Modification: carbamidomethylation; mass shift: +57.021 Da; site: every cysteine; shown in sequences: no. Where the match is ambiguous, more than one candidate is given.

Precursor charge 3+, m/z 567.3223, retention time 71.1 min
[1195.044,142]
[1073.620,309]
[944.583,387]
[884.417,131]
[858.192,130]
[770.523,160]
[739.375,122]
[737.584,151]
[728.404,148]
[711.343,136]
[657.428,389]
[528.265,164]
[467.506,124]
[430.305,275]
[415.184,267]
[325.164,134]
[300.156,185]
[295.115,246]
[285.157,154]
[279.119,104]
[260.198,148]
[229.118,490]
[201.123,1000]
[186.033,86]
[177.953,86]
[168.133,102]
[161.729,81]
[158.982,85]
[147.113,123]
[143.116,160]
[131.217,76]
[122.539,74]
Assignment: DIEGLVESSLNLGILK
Reliability: 0.99
PTMs: none; Calculated mass: 1698.9404 Da; Matched intensity: 64%; Bond coverage: 10 of 15; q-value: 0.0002; Source protein: Cytosol non-specific dipeptidase (pepD, B0ME18); Taxon: Anaerostipes caccae; Precursor neutral mass: 1698.945 Da; Stretches of unproven order: D1-I2, E3-G4, N11-L12, G13-I14
Peak identities: {"y1": 147.113, "y2": 260.198, "y4": 430.305, "y6": 657.428, "y7": 770.523, "y9": 944.583, "y10": 1073.620, "b2": 229.118, "b4": 415.184, "b5": 528.265, "a2": 201.123, "internal NLG": 285.157, "internal IEG": 300.156}

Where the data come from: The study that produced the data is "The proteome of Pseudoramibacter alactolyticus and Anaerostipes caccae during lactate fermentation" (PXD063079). Species listed for the study: Anaerostipes caccae and Pseudoramibacter alactolyticus. Sample conditions: material: cells; time: mid-exponential phase. Proteins were digested with trypsin. Spectra were acquired by HCD fragmentation; the instrument was Q Exactive.